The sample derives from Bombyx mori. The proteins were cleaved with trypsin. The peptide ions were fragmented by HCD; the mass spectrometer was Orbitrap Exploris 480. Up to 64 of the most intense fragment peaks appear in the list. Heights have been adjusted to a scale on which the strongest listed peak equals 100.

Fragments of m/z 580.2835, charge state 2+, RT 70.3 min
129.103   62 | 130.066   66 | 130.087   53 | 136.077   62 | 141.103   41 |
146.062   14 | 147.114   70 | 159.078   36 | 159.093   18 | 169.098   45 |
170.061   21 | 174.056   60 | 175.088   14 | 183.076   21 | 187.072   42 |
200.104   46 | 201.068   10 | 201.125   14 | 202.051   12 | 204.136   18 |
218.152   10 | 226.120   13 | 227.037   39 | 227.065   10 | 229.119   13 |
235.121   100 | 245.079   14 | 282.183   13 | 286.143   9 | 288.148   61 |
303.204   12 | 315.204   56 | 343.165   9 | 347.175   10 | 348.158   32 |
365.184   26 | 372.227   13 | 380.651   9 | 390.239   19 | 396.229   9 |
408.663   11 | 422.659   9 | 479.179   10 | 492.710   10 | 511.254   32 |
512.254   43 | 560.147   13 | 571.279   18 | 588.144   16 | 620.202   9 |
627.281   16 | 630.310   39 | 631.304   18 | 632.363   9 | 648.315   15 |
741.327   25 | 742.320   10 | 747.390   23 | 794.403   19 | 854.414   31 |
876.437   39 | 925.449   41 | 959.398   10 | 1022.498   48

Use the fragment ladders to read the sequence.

The precursor ion (m/z 580.2835, charge 2+) has a neutral mass of 1158.552 Da.

y series read C-terminus first; origin at water plus a proton (19.018):
y1 147.114: +128.096 = K
y? 365.184: +218.070 = a gap that may be A + M(+15.99), or M + S (this step gives no order)
y? 512.254: +147.070 = F
y? 627.281: +115.027 = D
y? 741.327: +114.046 = N
y? 854.414: +113.087 = L/I
y? 925.449: +71.035 = A
y? 1022.498: +97.049 = P
Gap between the last y ion and the whole peptide (MH+): 137.06 = H

From the N-terminus, the b series, with one proton (1.007) as its origin:
b2 235.121: +234.114 = a gap that may be A + Y, or F + S, or H + P (this step gives no order)
b? 648.315: +413.194 = residues not identified by this step
Remainder from the last b ion to MH+ minus water: 493.23 = residues not identified by this step

Putting the steps together: HPALNDF{218.070}K. This is not a full sequence. Mass does not tell L from I, so L stands for either.

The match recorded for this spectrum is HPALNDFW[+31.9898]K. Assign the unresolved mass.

Gap 218.070 -> W[+31.9898] (218.069)
Peptide mass: 1158.546 Da (calculated).

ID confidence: 0.90
Marked peaks: 129.103: y1-18 | 130.087: y1-17 | 147.114: y1 | 159.093: imm(W) | 235.121: b2 | 282.183: int. PAL | 288.148: b3-18 | 343.165: int. LND | 347.175: y2-18 | 348.158: y2-17 | 365.184: y2 | 396.229: int. PALN | 511.254: int. PALND | 512.254: y3 | 571.279: parent-18^2 | 627.281: y4 | 630.310: b6-18 | 648.315: b6 | 741.327: y5 | 854.414: y6 | 925.449: y7 | 1022.498: y8